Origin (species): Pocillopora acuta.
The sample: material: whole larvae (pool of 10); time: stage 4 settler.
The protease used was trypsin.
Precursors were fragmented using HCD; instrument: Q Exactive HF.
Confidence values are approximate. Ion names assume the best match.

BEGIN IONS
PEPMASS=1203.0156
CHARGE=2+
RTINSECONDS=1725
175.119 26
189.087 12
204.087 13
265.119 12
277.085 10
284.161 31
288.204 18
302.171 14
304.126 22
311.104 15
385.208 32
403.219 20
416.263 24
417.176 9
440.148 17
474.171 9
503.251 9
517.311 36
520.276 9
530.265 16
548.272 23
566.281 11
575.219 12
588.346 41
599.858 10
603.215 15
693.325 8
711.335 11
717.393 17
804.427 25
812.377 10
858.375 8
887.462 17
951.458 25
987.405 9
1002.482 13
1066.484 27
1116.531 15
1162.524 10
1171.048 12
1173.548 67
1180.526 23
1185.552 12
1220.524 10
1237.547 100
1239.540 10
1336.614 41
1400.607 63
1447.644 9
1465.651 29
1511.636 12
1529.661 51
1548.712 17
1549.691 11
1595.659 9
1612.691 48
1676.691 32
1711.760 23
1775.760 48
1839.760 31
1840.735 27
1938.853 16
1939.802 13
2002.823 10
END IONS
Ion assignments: {"175.119": "y_1+", "288.204": "y_2+", "416.263": "y_3+", "517.311": "y_4+", "588.346": "y_5+", "717.393": "y_6+", "804.427": "y_7+", "951.458": "y_8+", "1066.484": "y_9+", "1180.526": "y_10+", "1237.547": "y_11+", "1400.607": "y_12+", "1529.661": "y_13+", "1676.691": "y_14+", "1839.760": "y_15+", "2002.823": "y_16+", "189.087": "b_2+", "302.171": "b_3+", "403.219": "b_4+", "566.281": "b_5+", "887.462": "y_8-CH4SO+", "1002.482": "y_9-CH4SO+", "1116.531": "y_10-CH4SO+", "1162.524": "y_10-H2O+", "1173.548": "y_11-CH4SO+", "1220.524": "y_11-NH3+", "1336.614": "y_12-CH4SO+", "1465.651": "y_13-CH4SO+", "1511.636": "y_13-H2O+", "1612.691": "y_14-CH4SO+", "1775.760": "y_15-CH4SO+", "284.161": "b_3-H2O+", "385.208": "b_4-H2O+", "548.272": "b_5-H2O+", "711.335": "b_6-H2O+", "858.375": "b_7-H2O+", "987.405": "b_8-H2O+", "265.119": "int TY", "277.085": "int M(+15.99)E", "311.104": "int YM(+15.99)", "440.148": "int YM(+15.99)E", "474.171": "int YYM(+15.99)", "575.219": "int TYYM(+15.99)", "603.215": "int YYM(+15.99)E"}
Candidate: TSLTYYM(+15.99)EYGNDM(+15.99)SEATQLR [high]
Modifications: oxidation on M7 and oxidation on M13
Elemental formula: C101H153N25O39S2
Monoisotopic mass: 2404.0199 Da
Precursor mass error: -1.3 ppm
Intensity explained: 81%
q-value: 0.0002
Order not shown by the fragments: T1-S2